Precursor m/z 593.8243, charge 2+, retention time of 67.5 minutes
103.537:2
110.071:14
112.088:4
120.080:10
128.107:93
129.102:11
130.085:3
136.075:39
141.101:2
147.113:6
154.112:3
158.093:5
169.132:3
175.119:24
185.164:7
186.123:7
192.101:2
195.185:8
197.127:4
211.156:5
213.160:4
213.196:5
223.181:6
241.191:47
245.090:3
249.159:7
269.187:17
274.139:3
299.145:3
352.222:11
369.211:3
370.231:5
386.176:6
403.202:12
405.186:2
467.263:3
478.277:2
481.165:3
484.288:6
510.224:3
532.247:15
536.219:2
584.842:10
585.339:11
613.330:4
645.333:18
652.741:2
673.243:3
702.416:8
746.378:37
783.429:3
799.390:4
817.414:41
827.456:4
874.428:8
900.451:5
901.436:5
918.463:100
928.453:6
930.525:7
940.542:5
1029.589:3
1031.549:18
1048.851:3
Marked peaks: 175.119 y1, 403.202 y3, 532.247 y4, 645.333 y5, 746.378 y6, 817.414 y7, 918.463 y8, 1031.549 y9, 269.187 b2, 370.231 b3, 158.093 y1-NH3, 386.176 y3-NH3, 900.451 y8-H2O, 901.436 y8-NH3, 352.222 b3-H2O, 128.107 a1, 241.191 a2, 274.139 int(TAT), 112.088 imm(R-NH3)
Leading candidate: (ac)-ILTATIENNR - 0.99
Modifications: acetylation on the N-terminus
Molecular formula: C50H87N15O18
Mass error: -1.1 ppm
Explained intensity: 64%
Cleavages seen: 8 of 9
Protein: Keratin, type I cytoskeletal 13 (KRT13, P13646)
Protein positions: 166-175
Protein's organism: Homo sapiens
Observed mass: 1185.634 Da

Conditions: Sampled organism(s): Homo sapiens. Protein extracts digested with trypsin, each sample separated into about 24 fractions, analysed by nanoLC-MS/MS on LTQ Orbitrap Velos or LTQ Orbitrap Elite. Digested with trypsin. The data were collected using HCD fragmentation.